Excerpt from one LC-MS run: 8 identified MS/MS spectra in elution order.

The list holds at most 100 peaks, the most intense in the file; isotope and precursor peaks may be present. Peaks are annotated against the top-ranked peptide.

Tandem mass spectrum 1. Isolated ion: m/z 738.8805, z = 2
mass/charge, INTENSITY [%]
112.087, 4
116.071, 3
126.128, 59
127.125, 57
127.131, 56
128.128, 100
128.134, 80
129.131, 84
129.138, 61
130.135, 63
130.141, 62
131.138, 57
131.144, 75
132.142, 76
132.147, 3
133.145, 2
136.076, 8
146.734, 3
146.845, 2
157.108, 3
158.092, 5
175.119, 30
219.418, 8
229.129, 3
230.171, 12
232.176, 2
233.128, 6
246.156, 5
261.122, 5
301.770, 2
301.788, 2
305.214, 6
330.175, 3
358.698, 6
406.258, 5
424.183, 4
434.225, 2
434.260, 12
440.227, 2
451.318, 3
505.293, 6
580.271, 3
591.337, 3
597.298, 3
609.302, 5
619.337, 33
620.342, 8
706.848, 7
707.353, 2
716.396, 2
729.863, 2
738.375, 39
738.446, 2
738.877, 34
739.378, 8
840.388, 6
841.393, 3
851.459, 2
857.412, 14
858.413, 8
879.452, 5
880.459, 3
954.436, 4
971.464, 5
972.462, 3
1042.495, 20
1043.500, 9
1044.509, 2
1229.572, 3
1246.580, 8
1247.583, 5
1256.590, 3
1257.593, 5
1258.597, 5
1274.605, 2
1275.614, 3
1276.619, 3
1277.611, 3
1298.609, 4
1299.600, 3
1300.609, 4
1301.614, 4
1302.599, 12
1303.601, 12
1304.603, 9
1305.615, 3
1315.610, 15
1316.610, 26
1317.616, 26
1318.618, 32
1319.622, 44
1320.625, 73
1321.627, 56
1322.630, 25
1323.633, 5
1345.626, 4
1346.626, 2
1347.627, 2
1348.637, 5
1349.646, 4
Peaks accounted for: 112.087: R-NH3 immonium | 126.128: reporter | 127.125: reporter | 127.131: reporter | 128.128: reporter | 128.134: reporter | 129.131: reporter | 129.138: reporter | 130.135: reporter | 130.141: reporter | 131.138: reporter | 131.144: reporter | 132.142: reporter | 132.147: reporter | 133.145: reporter | 136.076: Y immonium | 157.108: y1-H2O | 158.092: y1-NH3 | 175.119: y1 | 229.129: y2-NH3 | 246.156: y2 | 305.214: cleaved tag | 330.175: y3-NH3 | 406.258: a1 | 424.183: int PYY | 434.260: b1 | 505.293: b2 | 580.271: y5-NH3 | 591.337: a3 | 597.298: y5 | 619.337: b3 | 620.342: b3 13C | 716.396: b4 | 729.863: prec-NH3(2+) | 738.375: prec(2+) | 738.877: prec(2+) 13C | 739.378: prec(2+) 13C2 | 840.388: y7-NH3 | 841.393: y7-NH3 13C | 851.459: a5 | 857.412: y7 | 858.413: y7 13C | 879.452: b5 | 880.459: b5 13C | 954.436: y8-NH3 | 971.464: y8 | 972.462: y8 13C | 1042.495: y9 | 1043.500: y9 13C | 1044.509: y9 13C2 | 1301.614: b9
Best match: (+304.21)-EANPYYSTAR selected as M+1, probability 99%
Modifications: a TMTpro tag on the N-terminus
Explained intensity: 71%
Backbone bonds with an ion: 7 of 9

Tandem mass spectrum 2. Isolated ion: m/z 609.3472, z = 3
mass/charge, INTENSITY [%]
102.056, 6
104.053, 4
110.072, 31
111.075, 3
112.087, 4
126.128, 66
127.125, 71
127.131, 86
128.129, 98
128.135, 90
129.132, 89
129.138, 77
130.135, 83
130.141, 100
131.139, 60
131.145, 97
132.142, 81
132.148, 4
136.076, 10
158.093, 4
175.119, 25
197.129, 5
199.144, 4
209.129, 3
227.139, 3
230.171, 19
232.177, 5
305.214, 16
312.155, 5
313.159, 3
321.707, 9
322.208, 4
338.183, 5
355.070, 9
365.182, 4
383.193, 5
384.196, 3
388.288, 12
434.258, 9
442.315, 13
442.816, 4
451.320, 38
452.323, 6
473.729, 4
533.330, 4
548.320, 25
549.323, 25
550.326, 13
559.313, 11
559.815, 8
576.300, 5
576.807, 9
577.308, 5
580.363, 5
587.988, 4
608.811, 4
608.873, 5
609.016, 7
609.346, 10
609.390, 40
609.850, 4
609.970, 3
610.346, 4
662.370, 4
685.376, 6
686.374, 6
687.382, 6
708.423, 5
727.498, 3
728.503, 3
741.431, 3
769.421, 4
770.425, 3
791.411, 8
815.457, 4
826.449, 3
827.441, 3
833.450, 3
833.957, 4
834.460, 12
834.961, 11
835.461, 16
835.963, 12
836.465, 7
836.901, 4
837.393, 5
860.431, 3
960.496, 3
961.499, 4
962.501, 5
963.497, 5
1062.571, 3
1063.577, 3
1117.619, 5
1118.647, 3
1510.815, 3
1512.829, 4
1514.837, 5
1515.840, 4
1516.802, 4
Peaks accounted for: 102.056: E immonium | 112.087: R-NH3 immonium | 126.128: reporter | 127.125: reporter | 127.131: reporter | 128.129: reporter | 128.135: reporter | 129.132: reporter | 129.138: reporter | 130.135: reporter | 130.141: reporter | 131.139: reporter | 131.145: reporter | 132.142: reporter | 132.148: reporter | 305.214: cleaved tag | 434.258: b1 | 451.320: y1 | 452.323: y1 13C | 559.313: b7(2+) | 559.815: b7(2+) 13C | 580.363: y2 | 609.016: prec(3+) | 609.346: prec(3+) 13C | 708.423: y3 | 815.457: b4-NH3 | 1117.619: b7
Best match: (+304.21)-ERIEAVDQEK(+304.21) selected as M+1, probability 99%
Modifications: a TMTpro tag on the N-terminus and a TMTpro tag on K10
Explained intensity: 68%
Backbone bonds with an ion: 4 of 9

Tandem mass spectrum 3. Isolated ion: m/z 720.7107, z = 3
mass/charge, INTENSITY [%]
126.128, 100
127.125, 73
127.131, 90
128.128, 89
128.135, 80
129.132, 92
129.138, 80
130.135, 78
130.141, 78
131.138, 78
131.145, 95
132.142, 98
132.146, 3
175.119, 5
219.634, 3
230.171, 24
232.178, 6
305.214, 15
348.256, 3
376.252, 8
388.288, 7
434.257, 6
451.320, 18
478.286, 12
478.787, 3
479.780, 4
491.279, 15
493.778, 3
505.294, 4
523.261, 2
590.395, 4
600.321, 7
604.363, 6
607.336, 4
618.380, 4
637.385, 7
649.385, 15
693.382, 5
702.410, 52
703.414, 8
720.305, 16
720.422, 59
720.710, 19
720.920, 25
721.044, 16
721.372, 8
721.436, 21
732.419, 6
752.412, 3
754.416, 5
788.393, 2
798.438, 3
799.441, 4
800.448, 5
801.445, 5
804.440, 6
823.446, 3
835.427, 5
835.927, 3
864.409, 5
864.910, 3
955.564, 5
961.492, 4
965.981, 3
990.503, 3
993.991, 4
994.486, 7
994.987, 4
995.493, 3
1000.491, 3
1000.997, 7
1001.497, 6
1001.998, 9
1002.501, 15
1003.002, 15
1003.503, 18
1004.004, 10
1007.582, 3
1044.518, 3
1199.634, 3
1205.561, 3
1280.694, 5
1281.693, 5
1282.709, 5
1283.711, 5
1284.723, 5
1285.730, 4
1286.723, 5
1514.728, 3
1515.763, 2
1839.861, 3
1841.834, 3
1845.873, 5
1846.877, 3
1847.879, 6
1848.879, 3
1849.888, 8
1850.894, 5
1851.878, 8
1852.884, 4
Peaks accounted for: 126.128: reporter | 127.125: reporter | 127.131: reporter | 128.128: reporter | 128.135: reporter | 129.132: reporter | 129.138: reporter | 130.135: reporter | 130.141: reporter | 131.138: reporter | 131.145: reporter | 132.142: reporter | 132.146: reporter | 305.214: cleaved tag | 348.256: a1 | 376.252: b1 | 451.320: y1 | 478.286: y5(2+) | 478.787: y5(2+) 13C | 491.279: b2 | 590.395: y2-NH3 | 600.321: y7(2+) | 604.363: b3 | 720.710: prec(3+) | 721.044: prec(3+) 13C | 721.372: prec(3+) 13C2 | 732.419: b4 | 835.427: y11(2+) | 835.927: y11(2+) 13C | 955.564: y5 | 961.492: b6 | 1199.634: y7 | 1205.561: b8
Best match: (+304.21)-ADLQNDEDNAYRK(+304.21), probability 99%
Modifications: a TMTpro tag on the N-terminus and a TMTpro tag on K13
Explained intensity: 70%
Backbone bonds with an ion: 7 of 12
Protein match: Small ribosomal subunit protein eS1y (RPS3AB, Q42262)
Location: 71-83

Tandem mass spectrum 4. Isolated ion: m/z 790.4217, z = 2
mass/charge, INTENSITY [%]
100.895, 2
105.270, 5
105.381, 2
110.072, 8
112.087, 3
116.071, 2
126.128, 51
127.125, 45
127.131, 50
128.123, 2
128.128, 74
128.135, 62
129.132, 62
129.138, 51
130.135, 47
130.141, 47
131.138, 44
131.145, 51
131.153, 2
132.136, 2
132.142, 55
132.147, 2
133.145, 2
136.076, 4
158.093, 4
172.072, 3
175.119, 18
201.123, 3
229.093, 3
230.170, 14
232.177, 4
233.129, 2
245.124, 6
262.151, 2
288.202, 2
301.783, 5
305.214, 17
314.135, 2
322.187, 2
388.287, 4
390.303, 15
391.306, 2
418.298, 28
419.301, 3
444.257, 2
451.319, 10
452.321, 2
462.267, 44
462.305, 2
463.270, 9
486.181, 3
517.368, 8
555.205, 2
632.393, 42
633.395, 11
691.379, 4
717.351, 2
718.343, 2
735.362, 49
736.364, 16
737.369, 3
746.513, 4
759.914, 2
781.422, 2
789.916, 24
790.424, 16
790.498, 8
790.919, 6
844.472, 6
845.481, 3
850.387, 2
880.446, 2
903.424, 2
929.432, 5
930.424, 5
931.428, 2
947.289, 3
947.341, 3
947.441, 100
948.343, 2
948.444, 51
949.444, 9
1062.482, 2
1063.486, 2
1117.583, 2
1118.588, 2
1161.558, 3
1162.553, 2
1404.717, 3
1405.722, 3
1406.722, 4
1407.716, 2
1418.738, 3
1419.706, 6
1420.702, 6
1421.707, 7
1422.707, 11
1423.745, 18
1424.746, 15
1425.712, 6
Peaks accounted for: 112.087: R-NH3 immonium | 126.128: reporter | 127.125: reporter | 127.131: reporter | 128.123: reporter | 128.128: reporter | 128.135: reporter | 129.132: reporter | 129.138: reporter | 130.135: reporter | 130.141: reporter | 131.138: reporter | 131.145: reporter | 132.136: reporter | 132.142: reporter | 132.147: reporter | 133.145: reporter | 158.093: y1-NH3 | 175.119: y1 | 201.123: int SL | 245.124: y2-NH3 | 262.151: y2 | 305.214: cleaved tag | 314.135: int PDT | 390.303: a1 | 391.306: a1 13C | 418.298: b1 | 419.301: b1 13C | 444.257: y4-H2O | 462.267: y4 | 463.270: y4 13C | 486.181: int PDTGD | 517.368: b2 | 632.393: b3 | 633.395: b3 13C | 717.351: y7-H2O | 718.343: y7-NH3 | 735.362: y7 | 736.364: y7 13C | 737.369: y7 13C2 | 789.916: prec(2+) | 790.424: prec(2+) 13C | 790.919: prec(2+) 13C2 | 844.472: b5 | 845.481: b5 13C | 850.387: y8 | 929.432: y9-H2O | 930.424: y9-NH3 | 931.428: y9-NH3 13C | 947.441: y9 | 948.444: y9 13C | 949.444: y9 13C2 | 1404.717: b11 | 1405.722: b11 13C | 1406.722: b11 13C2 | 1407.716: b11 13C3
Best match: (+304.21)-IVDPDTGDSLSR selected as M+1, probability 99%
Modifications: a TMTpro tag on the N-terminus
Explained intensity: 86%
Backbone bonds with an ion: 8 of 11

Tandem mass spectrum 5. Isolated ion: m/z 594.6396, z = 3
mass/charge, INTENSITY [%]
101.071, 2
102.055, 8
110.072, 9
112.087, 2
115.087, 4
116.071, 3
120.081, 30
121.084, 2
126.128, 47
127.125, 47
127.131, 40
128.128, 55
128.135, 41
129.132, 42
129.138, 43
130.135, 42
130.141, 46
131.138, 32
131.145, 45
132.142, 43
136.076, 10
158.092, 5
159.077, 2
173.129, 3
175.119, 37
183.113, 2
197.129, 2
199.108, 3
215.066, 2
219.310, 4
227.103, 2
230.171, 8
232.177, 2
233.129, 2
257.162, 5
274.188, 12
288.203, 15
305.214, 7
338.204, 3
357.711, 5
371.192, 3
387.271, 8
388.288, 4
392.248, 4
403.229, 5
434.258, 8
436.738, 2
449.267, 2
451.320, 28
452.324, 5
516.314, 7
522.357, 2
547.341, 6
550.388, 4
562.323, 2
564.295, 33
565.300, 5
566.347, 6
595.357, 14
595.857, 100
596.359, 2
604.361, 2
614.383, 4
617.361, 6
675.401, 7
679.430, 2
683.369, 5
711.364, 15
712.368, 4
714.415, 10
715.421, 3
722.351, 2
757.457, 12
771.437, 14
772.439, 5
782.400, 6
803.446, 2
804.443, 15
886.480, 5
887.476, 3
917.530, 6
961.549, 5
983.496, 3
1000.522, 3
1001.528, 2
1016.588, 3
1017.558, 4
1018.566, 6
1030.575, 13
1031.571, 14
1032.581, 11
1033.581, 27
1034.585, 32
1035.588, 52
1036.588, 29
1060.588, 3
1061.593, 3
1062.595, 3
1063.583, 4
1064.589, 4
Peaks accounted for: 102.055: E immonium | 112.087: R-NH3 immonium | 120.081: F immonium | 121.084: F immonium 13C | 126.128: reporter | 127.125: reporter | 127.131: reporter | 128.128: reporter | 128.135: reporter | 129.132: reporter | 129.138: reporter | 130.135: reporter | 130.141: reporter | 131.138: reporter | 131.145: reporter | 132.142: reporter | 158.092: y1-NH3 | 175.119: y1 | 257.162: y2-NH3 | 274.188: y2 | 305.214: cleaved tag | 357.711: y6(2+) | 392.248: b1 | 403.229: y3 | 449.267: b2 | 516.314: y4 | 564.295: b3 | 565.300: b3 13C | 617.361: y5 | 683.369: a4 | 711.364: b4 | 712.368: b4 13C | 714.415: y6 | 715.421: y6 13C | 771.437: y7 | 772.439: y7 13C | 782.400: b5
Best match: (+304.21)-SGDFANN(+0.98)GPTLEVR, probability 90%
Modifications: a TMTpro tag on the N-terminus and deamidation on N7
Explained intensity: 58%
Backbone bonds with an ion: 12 of 13

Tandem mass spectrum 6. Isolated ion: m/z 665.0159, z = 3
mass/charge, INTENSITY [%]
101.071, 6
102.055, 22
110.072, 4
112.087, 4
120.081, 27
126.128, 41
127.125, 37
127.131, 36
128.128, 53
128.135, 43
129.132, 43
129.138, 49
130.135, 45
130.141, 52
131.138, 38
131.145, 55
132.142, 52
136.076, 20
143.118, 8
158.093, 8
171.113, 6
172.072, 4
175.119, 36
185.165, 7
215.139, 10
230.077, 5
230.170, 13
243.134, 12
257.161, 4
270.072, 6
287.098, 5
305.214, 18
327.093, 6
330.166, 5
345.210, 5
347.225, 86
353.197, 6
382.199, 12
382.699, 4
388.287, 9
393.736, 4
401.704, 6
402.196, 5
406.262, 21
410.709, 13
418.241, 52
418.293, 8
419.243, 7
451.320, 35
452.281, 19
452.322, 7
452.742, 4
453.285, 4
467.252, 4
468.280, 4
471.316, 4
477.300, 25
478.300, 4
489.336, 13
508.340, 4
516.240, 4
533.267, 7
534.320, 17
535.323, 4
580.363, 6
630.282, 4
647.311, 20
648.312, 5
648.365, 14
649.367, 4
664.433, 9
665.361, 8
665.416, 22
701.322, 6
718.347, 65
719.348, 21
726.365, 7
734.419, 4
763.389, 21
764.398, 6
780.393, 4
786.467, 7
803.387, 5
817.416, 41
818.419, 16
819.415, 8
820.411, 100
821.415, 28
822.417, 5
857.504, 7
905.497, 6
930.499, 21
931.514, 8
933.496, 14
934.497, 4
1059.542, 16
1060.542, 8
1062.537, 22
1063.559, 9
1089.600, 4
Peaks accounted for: 102.055: E immonium | 112.087: R-NH3 immonium | 126.128: reporter | 127.125: reporter | 127.131: reporter | 128.128: reporter | 128.135: reporter | 129.132: reporter | 129.138: reporter | 130.135: reporter | 130.141: reporter | 131.138: reporter | 131.145: reporter | 132.142: reporter | 143.118: int GL-CO | 158.093: y1-NH3 | 171.113: int GL | 172.072: int GN | 175.119: y1 | 215.139: int LE-CO | 230.077: int ND | 243.134: int LE | 257.161: y2-NH3 | 287.098: int GND | 305.214: cleaved tag | 406.262: b1 | 418.241: y4 | 419.243: y4 13C | 477.300: b2 | 478.300: b2 13C | 516.240: y5-NH3 | 533.267: y5 | 534.320: b3 | 535.323: b3 13C | 630.282: y6-NH3 | 647.311: y6 | 648.312: y6 13C | 648.365: b4 | 649.367: b4 13C | 701.322: y7-NH3 | 718.347: y7 | 719.348: y7 13C | 763.389: b5 | 764.398: b5 13C | 803.387: b6-NH3 | 817.416: y8 | 818.419: y8 13C | 819.415: y8 13C2 | 820.411: b6 | 821.415: b6 13C | 822.417: b6 13C2 | 905.497: a7 | 930.499: y9 | 933.496: b7 | 934.497: b7 13C | 1059.542: y10 | 1060.542: y10 13C | 1062.537: b8
Best match: (+304.21)-TAGNDGLELVANDSGVR selected as M+1, probability 99%
Modifications: a TMTpro tag on the N-terminus
Explained intensity: 75%
Backbone bonds with an ion: 14 of 16
Protein match: At5g02890 (At5g02890, Q9LYZ6)
Location: 92-108

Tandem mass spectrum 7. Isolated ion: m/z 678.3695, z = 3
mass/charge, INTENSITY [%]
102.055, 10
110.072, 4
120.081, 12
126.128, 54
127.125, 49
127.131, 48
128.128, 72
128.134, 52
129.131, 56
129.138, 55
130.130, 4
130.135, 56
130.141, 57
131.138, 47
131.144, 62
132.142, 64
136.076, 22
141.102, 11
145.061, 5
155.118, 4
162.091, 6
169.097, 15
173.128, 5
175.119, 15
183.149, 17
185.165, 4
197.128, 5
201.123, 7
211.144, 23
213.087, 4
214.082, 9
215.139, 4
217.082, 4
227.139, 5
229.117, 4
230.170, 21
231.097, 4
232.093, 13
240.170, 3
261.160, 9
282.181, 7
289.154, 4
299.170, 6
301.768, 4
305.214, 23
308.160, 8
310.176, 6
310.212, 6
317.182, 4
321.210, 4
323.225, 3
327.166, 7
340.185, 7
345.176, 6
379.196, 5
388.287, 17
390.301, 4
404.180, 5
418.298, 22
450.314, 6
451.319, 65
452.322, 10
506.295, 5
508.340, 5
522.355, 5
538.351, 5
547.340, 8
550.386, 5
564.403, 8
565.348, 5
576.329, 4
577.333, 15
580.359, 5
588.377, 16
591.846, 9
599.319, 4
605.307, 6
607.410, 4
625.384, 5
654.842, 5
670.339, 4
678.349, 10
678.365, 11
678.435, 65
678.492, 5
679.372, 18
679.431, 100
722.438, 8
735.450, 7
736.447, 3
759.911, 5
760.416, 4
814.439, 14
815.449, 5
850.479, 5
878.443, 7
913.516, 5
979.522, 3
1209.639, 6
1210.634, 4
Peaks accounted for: 102.055: E immonium | 110.072: H immonium | 120.081: F immonium | 126.128: reporter | 127.125: reporter | 127.131: reporter | 128.128: reporter | 128.134: reporter | 129.131: reporter | 129.138: reporter | 130.130: reporter | 130.135: reporter | 130.141: reporter | 131.138: reporter | 131.144: reporter | 132.142: reporter | 145.061: b2 | 214.082: b3-H2O | 232.093: b3 | 282.181: int APL | 305.214: cleaved tag | 310.212: int PLV | 317.182: a4 | 327.166: b4-H2O | 345.176: b4 | 451.319: y1 | 452.322: y1 13C | 588.377: y2 | 605.307: y7(2+) | 654.842: y8(2+) | 678.365: prec(3+) | 735.450: y3 | 736.447: y3 13C | 759.911: y10(2+) | 760.416: y10(2+) 13C | 850.479: y4 | 979.522: y5
Best match: SGSIVAPLVTEEDFHK(+304.21), probability 99%
Modifications: a TMTpro tag on K16
Explained intensity: 59%
Backbone bonds with an ion: 11 of 15

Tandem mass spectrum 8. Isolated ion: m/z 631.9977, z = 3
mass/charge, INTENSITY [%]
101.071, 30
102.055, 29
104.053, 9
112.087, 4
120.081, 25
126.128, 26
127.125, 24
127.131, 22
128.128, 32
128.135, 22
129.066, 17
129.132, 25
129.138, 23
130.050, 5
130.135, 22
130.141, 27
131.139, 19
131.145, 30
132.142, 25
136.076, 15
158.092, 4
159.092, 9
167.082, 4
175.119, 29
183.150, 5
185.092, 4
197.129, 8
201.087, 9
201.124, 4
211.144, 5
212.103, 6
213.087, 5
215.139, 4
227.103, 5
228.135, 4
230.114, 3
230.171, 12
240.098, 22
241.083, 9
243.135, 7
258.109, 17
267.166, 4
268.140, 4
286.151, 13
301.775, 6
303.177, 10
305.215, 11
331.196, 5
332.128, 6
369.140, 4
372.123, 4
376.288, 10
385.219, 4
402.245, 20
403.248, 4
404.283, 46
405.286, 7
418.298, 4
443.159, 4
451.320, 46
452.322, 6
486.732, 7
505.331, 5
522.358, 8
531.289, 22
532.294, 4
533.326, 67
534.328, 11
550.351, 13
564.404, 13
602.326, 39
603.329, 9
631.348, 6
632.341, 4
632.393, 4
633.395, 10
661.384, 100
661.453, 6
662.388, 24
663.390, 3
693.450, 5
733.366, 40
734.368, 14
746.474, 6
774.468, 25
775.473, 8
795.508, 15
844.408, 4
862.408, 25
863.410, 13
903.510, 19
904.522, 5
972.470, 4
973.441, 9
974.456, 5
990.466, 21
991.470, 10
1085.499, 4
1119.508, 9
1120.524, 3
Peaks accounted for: 101.071: Q immonium | 102.055: E immonium | 104.053: M immonium | 112.087: R-NH3 immonium | 126.128: reporter | 127.125: reporter | 127.131: reporter | 128.128: reporter | 128.135: reporter | 129.132: reporter | 129.138: reporter | 130.135: reporter | 130.141: reporter | 131.139: reporter | 131.145: reporter | 132.142: reporter | 158.092: y1-NH3 | 175.119: y1 | 201.087: int AE | 215.139: int LE-CO | 228.135: int VQ | 230.114: int EQ-CO | 240.098: int EQ-H2O | 243.135: int LE | 258.109: int EQ | 286.151: y2-NH3 | 303.177: y2 | 305.215: cleaved tag | 332.128: int EMA | 376.288: a1 | 385.219: y3-NH3 | 402.245: y3 | 403.248: y3 13C | 404.283: b1 | 405.286: b1 13C | 486.732: y8-H2O(2+) | 505.331: a2 | 531.289: y4 | 532.294: y4 13C | 533.326: b2 | 534.328: b2 13C | 602.326: y5 | 603.329: y5 13C | 661.384: b3 | 662.388: b3 13C | 663.390: b3 13C2 | 733.366: y6 | 734.368: y6 13C | 746.474: a4 | 774.468: b4 | 775.473: b4 13C | 862.408: y7 | 863.410: y7 13C | 903.510: b5 | 973.441: y8-NH3 | 990.466: y8 | 991.470: y8 13C | 1119.508: y9
Best match: (+304.21)-VEQLEQEMAEVQR selected as M+1, probability 99%
Modifications: a TMTpro tag on the N-terminus
Explained intensity: 77%
Backbone bonds with an ion: 12 of 12

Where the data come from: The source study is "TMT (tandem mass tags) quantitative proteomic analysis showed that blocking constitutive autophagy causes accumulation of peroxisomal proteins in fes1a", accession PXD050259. Species sampled: Arabidopsis thaliana. Sample conditions: material: seedlings; medium: MS solid medium. Digestion protease: trypsin. Mass spectrometer: Q Exactive HF. Fragmentation method: HCD.